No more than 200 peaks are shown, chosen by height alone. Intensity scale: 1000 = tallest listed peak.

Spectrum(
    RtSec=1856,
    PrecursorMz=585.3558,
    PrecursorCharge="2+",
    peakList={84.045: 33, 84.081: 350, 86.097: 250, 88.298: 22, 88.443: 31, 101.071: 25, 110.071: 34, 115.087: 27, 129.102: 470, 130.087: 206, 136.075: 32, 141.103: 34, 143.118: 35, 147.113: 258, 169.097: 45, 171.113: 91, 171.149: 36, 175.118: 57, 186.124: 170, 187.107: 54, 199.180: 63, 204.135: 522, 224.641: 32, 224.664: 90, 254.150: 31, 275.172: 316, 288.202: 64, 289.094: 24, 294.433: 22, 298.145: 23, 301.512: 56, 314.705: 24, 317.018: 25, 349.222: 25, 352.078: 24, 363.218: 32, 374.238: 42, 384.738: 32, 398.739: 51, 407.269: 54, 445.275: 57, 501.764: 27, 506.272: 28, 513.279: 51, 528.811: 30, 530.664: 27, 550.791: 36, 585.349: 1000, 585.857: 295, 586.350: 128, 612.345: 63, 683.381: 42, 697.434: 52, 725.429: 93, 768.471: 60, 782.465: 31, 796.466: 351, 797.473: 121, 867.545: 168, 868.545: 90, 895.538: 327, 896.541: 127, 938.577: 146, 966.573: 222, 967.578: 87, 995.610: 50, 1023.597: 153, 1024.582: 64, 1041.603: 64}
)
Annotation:
- y1 +K, 147.113
- y2 +G, 204.135
- y3 +A, 275.172
- y4 +V, 374.238
- y5 +A, 445.275
- y8(2+) +RVI, 407.269
- y11(2+) +GAD, 528.811
- b2 +LG, 171.113
- b5 +ADR, 513.279
- b6 +V, 612.345
- b7 +I, 725.429
- b7(2+), 363.218
- b8 +A, 796.466
- b8(2+), 398.739
- b9 +V, 895.538
- b10 +A, 966.573
- b11 +G, 1023.597
- y1-H2O, 129.102
- y1-NH3, 130.087
- y2-H2O, 186.124
- y2-NH3, 187.107
- a2, 143.118
- a7, 697.434
- a8, 768.471
- a9, 867.545
- a10, 938.577
- imm(K-NH3), 84.081
- imm(L/I), 86.097
- b8+i, 797.473
- a9+i, 868.545
- b9+i, 896.541
- b10+i, 967.578
Suggested sequence: LGADRVIAVAGK (99%)
Mods: none; Monoisotopic mass: 1168.6928 Da; Share of listed intensity explained: 65%; Bond coverage: 10 of 11; Source protein: SDR family oxidoreductase (OGH68_05385, A0ABY6I1U5); Taxon: Streptomyces peucetius; Precursor neutral mass: 1168.697 Da

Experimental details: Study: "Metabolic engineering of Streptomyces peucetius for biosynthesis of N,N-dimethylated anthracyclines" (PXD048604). Sample: Streptomyces peucetius subsp. caesius. Protease for the digest: trypsin. The instrument was Q Exactive HF, and the fragmentation method was HCD.